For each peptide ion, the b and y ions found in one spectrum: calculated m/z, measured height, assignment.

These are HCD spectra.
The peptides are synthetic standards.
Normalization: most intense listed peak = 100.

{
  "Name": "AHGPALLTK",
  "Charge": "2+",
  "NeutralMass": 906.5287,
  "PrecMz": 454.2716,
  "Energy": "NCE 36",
  "peaks": {"147.113": [30, "y1"], "209.103": [100, "b2"], "248.160": [33, "y2"], "266.125": [20, "b3"], "361.245": [20, "y3"], "363.178": [3, "b4"], "418.753": [21, "y8²⁺"], "434.215": [10, "b5"], "474.329": [7, "y4"], "547.299": [28, "b6"], "642.419": [10, "y6"], "660.383": [8, "b7"], "699.440": [34, "y7"]}
}

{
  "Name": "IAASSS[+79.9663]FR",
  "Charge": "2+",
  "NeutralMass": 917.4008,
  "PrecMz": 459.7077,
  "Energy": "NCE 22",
  "peaks": {"175.119": [2, "y1"], "185.128": [77, "b2"], "256.166": [12, "b3"], "322.187": [6, "y2"], "332.129": [1, "y5²⁺"], "343.198": [4, "b4"], "367.647": [10, "y6²⁺"], "403.166": [4, "y7²⁺"], "489.186": [2, "y3"], "576.218": [6, "y4"], "663.250": [27, "y5"], "734.287": [100, "y6"], "805.324": [46, "y7"]}
}

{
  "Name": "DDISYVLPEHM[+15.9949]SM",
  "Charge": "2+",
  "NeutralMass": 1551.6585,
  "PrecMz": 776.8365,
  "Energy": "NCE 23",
  "peaks": {"150.058": [3, "y1"], "231.061": [4, "b2"], "237.090": [1, "y2"], "344.145": [13, "b3"], "431.177": [11, "b4"], "521.185": [5, "y4"], "594.241": [7, "b5"], "605.268": [2, "y10²⁺"], "650.227": [1, "y5"], "661.810": [2, "y11²⁺"], "693.309": [34, "b6"], "747.280": [100, "y6"], "806.393": [16, "b7"], "860.364": [38, "y7"], "959.432": [21, "y8"], "1122.496": [8, "y9"], "1209.528": [10, "y10"]}
}